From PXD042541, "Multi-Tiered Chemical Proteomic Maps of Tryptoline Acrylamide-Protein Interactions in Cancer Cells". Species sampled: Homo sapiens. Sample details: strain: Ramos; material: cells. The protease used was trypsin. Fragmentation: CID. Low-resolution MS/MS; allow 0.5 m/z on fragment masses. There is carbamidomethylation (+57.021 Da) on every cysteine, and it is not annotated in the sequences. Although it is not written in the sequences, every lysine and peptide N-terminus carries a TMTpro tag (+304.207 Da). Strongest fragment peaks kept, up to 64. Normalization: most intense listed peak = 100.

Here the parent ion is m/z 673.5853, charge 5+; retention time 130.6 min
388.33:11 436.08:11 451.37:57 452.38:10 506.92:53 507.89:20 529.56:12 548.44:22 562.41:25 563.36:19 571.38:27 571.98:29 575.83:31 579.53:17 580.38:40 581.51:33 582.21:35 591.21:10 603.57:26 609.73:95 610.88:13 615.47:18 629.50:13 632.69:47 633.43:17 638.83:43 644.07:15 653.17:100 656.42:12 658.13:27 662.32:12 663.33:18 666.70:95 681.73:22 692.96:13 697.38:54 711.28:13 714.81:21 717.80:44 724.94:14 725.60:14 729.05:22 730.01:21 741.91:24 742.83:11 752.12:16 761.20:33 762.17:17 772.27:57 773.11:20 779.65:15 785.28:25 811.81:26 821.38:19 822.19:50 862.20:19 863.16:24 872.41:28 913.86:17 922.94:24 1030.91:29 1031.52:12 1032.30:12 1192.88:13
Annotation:
ion	m/z
y1	451.37
y1 M+1	452.38
y3^2+	506.92
b6^2+	529.56
y4^2+	571.38
y2	580.38
y5^2+	653.17
b8^2+	658.13
y7^2+	761.20
b10^2+	772.27
b11^2+	821.38
y9^2+	862.20
b12-H2O^2+	863.16
b15^2+	1030.91
Sequence: RIQEIIEQLDVTTSEYEKEK
Probability: 0.99
Mods: only the fixed ones | Calculated monoisotopic mass: 3362.8755 Da | Precursor error: +4.3 ppm | Matched intensity: 29% | Backbone bonds with an ion: 10 of 19 | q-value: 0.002 | Source protein: 60 kDa heat shock protein, mitochondrial (HSPD1, P10809) | Residues: 370-389 | Taxon: Homo sapiens | Observed mass: 3362.890 Da